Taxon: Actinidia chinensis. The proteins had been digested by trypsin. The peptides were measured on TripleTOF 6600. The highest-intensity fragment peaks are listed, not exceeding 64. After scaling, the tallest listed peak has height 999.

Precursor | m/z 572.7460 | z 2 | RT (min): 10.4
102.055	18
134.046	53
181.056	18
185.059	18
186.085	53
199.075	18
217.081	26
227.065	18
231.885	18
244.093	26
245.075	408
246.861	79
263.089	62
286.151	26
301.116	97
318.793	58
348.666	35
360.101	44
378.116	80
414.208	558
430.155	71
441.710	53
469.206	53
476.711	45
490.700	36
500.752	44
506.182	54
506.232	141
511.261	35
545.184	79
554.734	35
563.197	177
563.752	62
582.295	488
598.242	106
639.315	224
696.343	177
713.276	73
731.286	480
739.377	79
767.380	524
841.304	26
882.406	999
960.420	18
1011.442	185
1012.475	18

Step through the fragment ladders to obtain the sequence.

Given a precursor m/z of 572.7460 and a charge of 2+, the neutral mass equals 1143.477 Da.

y series, read from the C-terminus, starting from water plus a proton (19.018):
y1 134.046: +115.028 = D
y2 263.089: +129.043 = E
y3 378.116: +115.027 = D
y ion 506.182: +128.066 = tentatively Q, or A + G, order unknown
y ion 563.197: +57.015 = G
y ion 731.286: +168.089 = tentatively A + P, order unknown
Spacing between the final y ion and MH+: 413.20 = an unassigned stretch

b series, N-terminal end first, starting from the mass of a proton (1.007):
b2 286.151: +285.144 = tentatively E + R, or V + W, order unknown
b3 414.208: +128.057 = Q
b4 511.261: +97.053 = P
b5 582.295: +71.034 = A
b6 639.315: +57.020 = G
b7 696.343: +57.028 = G
b8 767.380: +71.037 = A
b9 882.406: +115.026 = D
b10 1011.442: +129.036 = E
From the last b ion to the whole peptide (MH+ - H2O): 115.03 = D

From these steps alone: <gap 285.144>QPAGGADED.

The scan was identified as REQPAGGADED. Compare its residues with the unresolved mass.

285.144: RE, 285.144 by calculation
Peptide mass: 1143.479 Da (calculated).

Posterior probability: 99%
Identified fragments: imm E (102.055), y1 (134.046), int GAD (244.093), y2-H2O (245.075), y2 (263.089), b2 (286.151), int GGAD (301.116), y3-H2O (360.101), y3 (378.116), b3 (414.208), b9 2+ (441.710), int PAGGAD (469.206), y5 (506.182), b10 2+ (506.232), b4 (511.261), y6-H2O (545.184), y6 (563.197), parent-H2O 2+ (563.752), b5 (582.295), b6 (639.315), b7 (696.343), y8-H2O (713.276), y8 (731.286), b8 (767.380), b9 (882.406), b10 (1011.442)